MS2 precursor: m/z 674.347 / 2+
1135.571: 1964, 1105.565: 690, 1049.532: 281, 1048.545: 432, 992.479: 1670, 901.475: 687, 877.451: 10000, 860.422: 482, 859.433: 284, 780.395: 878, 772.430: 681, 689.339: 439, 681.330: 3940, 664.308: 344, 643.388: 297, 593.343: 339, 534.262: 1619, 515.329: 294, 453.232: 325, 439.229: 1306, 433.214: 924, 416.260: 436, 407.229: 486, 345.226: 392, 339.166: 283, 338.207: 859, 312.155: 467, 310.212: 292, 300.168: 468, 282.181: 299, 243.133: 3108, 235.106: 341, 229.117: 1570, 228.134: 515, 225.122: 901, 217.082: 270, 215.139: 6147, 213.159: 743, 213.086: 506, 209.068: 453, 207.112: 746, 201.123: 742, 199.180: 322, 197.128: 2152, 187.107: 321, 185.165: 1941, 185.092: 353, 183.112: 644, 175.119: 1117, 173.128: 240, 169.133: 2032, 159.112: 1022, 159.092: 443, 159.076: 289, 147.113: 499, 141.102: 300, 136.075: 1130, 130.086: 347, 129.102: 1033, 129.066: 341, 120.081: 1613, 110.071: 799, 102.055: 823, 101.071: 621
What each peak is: a1 at 102.055 | Imm-F at 120.081 | int. TG at 159.076 | int. PV-CO at 169.133 | y1 at 175.119 | int. DP-CO at 185.092 | int. PV at 197.128 | int. LD-CO at 201.123 | int. DP at 213.086 | a2 at 215.139 | b2-H2O at 225.122 | int. LD at 229.117 | b2 at 243.133 | int. DPV at 312.155 | b3-H2O at 338.207 | y4 at 433.214 | y8++ at 439.229 | b4-H2O at 453.232 | y5 at 534.262 | y6-NH3 at 664.308 | y6 at 681.330 | y7 at 780.395 | y8-H2O at 859.433 | y8-NH3 at 860.422 | y8 at 877.451 | y9 at 992.479 | y10 at 1105.565
Best match: ELLDPVFTGNSR (secure)
Mods: none; Elemental formula: C59H94N16O20; Matched intensity: 68%; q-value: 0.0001; From protein: Proteasome inhibitor PI31 subunit (PI31, Q9V637); Species: Drosophila melanogaster; Measured neutral mass: 1346.679 Da; Order not shown by the fragments: E1-L2, G9-S11

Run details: The sample originates from Drosophila melanogaster. The proteins had been digested by trypsin. Instrument: Q Exactive (fragmentation by HCD).